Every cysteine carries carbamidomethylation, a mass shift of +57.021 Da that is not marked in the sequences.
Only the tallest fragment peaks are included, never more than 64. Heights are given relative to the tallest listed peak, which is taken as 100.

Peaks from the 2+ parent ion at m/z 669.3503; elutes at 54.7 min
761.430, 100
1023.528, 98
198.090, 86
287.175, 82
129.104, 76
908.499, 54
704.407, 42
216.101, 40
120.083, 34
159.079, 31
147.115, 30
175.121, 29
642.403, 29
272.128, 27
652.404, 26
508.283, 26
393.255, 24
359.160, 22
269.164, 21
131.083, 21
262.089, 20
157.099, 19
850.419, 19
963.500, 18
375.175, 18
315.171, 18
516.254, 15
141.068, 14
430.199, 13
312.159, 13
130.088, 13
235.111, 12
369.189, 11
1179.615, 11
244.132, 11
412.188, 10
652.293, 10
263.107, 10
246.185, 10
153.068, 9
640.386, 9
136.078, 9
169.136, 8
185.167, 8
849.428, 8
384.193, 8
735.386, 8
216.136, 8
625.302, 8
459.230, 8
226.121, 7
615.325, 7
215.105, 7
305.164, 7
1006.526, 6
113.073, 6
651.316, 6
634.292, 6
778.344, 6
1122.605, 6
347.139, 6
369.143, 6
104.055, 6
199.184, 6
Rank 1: ASGVDFGPVDFVK (firm)
Mods: none | Elemental formula: C62H92N14O19 | Bonds covered: 10 of 12 | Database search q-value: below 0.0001 | Neutral mass: 1336.686 Da
Fragment ions:
120.08 imm F
129.10 y1-H2O
130.09 y1-NH3
131.08 a2
141.07 b2-H2O
147.12 y1
157.10 int. GV
159.08 b2
198.09 b3-H2O
215.11 int. VD
216.10 b3
226.12 int. SGV-H2O
235.11 int. DF-CO
244.13 int. SGV
246.19 y2
263.11 int. DF
272.13 int. GVD
287.18 a4
312.16 int. PVD
315.17 b4
359.16 int. SGVD
393.26 y3
412.19 b5-H2O
430.20 b5
459.23 int. PVDF
508.28 y4
634.29 b7
704.41 y6
761.43 y7
908.50 y8
1023.53 y9
1122.61 y10
1179.62 y11

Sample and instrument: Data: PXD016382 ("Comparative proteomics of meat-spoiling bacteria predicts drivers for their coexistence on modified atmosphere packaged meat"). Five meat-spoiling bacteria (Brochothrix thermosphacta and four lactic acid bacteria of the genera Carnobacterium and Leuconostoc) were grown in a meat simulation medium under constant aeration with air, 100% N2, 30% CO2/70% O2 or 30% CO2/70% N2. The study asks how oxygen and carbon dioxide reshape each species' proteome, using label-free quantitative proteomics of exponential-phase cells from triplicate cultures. Conditions of this sample: material: bacterial cells; medium: meat simulation medium; time: exponential growth phase. Cleavage enzyme: trypsin. Spectra were recorded on Q Exactive HF-X using HCD fragmentation.